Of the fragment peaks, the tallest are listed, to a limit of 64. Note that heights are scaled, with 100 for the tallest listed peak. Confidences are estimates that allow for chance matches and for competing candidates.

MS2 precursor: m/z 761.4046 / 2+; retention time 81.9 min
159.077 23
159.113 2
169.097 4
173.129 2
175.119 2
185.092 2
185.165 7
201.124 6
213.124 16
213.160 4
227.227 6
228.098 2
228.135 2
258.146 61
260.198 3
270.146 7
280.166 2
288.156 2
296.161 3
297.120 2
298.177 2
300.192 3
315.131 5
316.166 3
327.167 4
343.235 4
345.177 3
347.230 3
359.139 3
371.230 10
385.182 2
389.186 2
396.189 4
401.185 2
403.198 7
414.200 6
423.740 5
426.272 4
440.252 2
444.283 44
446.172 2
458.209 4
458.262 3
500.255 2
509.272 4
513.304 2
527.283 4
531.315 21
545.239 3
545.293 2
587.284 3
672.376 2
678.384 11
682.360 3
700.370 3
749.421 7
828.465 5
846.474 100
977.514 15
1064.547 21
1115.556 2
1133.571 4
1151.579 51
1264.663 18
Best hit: SAVISSMPAFSPSLK (0.99)
Formula: C68H112N16O21S
Calculated monoisotopic mass: 1520.7909 Da
Bonds covered: 12 of 14
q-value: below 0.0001
Protein's organism: Danio rerio
Stretches of unproven order: S1-A2, L14-K15
What each peak is: b2 = 159.077, int. PA = 169.097, int. IS-CO = 173.129, int. SP = 185.092, int. VI-CO = 185.165, int. IS = 201.124, int. VI = 213.160, b3 = 258.146, y2 = 260.198, int. ISS-H2O = 270.146, int. PSL-H2O = 280.166, int. ISS = 288.156, int. PSL = 298.177, int. VIS = 300.192, int. PAF = 316.166, a4 = 343.235, y3 = 347.230, b4 = 371.230, int. PAFS = 403.198, y8(2+) = 423.740, y4-H2O = 426.272, b5-H2O = 440.252, y4 = 444.283, b5 = 458.262, int. PAFSP = 500.255, y5-H2O = 513.304, b6-H2O = 527.283, y5 = 531.315, b6 = 545.293, int. PAFSPS = 587.284, y6 = 678.384, y7 = 749.421, y8-H2O = 828.465, y8 = 846.474, y9 = 977.514, y10 = 1064.547, y11-H2O = 1133.571, y11 = 1151.579, y12 = 1264.663

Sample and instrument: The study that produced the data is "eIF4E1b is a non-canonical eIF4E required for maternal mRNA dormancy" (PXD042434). organism=Danio rerio. Protein digestion was performed with trypsin. The experiment used HCD for fragmentation.